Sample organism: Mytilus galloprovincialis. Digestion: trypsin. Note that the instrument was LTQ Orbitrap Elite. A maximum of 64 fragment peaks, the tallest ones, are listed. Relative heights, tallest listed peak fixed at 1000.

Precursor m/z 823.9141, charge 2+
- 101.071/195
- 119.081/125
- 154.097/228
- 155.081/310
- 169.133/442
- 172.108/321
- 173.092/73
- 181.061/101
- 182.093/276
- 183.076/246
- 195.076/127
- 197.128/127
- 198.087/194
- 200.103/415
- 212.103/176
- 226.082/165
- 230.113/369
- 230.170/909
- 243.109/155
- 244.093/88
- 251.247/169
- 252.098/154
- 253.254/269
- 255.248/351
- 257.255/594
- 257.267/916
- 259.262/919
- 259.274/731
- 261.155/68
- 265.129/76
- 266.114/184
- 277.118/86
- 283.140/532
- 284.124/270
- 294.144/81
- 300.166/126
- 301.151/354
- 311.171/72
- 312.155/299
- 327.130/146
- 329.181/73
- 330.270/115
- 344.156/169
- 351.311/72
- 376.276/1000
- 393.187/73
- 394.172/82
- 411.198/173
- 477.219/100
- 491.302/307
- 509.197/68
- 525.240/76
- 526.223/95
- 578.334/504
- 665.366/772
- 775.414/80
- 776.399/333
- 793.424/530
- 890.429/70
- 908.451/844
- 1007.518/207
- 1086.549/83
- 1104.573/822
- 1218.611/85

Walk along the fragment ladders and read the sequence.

At charge 2+, a precursor m/z of 823.9141 gives a neutral mass of 1645.814 Da.

The y ladder begins at 19.018 (water plus a proton) and is read from the C-terminus:
y1 376.276: +357.258 = K(+229.16)
y2 491.302: +115.026 = D
y3 578.334: +87.032 = S
y4 665.366: +87.032 = S
y5 793.424: +128.058 = Q
y6 908.451: +115.027 = D
y7 1007.518: +99.067 = V
y8 1104.573: +97.055 = P
y9 1218.611: +114.038 = N
From the last y ion up to MH+: 428.21 = a gap (residues unknown)

From a start of one proton (1.007), the b ions read from the N-terminal end:
b2 200.103: +199.096 = a gap that may be A + Q (this step gives no order)
b3 301.151: +101.048 = T

From b 301.151, y 1218.611 and the neutral mass: 128.07 = Q

These singly charged ions give only part of the sequence: {199.096}TQNPVDQSSDK[+229.1629].

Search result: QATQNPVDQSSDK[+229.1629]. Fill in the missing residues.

- QA: calculated 199.096, observed 199.096
The whole peptide comes to 1645.811 Da, against 1645.814 measured.

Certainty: high
Identified fragments:
  376.276 y1
  491.302 y2
  578.334 y3
  665.366 y4
  793.424 y5
  908.451 y6
  1007.518 y7
  1104.573 y8
  1218.611 y9
  200.103 b2
  301.151 b3
  775.414 y5-H2O
  776.399 y5-NH3
  182.093 b2-H2O
  183.076 b2-NH3
  283.140 b3-H2O
  284.124 b3-NH3
  411.198 b4-H2O
  525.240 b5-H2O
  526.223 b5-NH3
  101.071 a1
  172.108 a2
  155.081 int. AT-H2O
  169.133 int. PV-CO
  173.092 int. AT
  197.128 int. PV
  212.103 int. NP
  230.113 int. TQ
  243.109 int. QN
  244.093 int. DQ
  311.171 int. NPV
  312.155 int. PVD
  344.156 int. TQN
  230.170 tag ion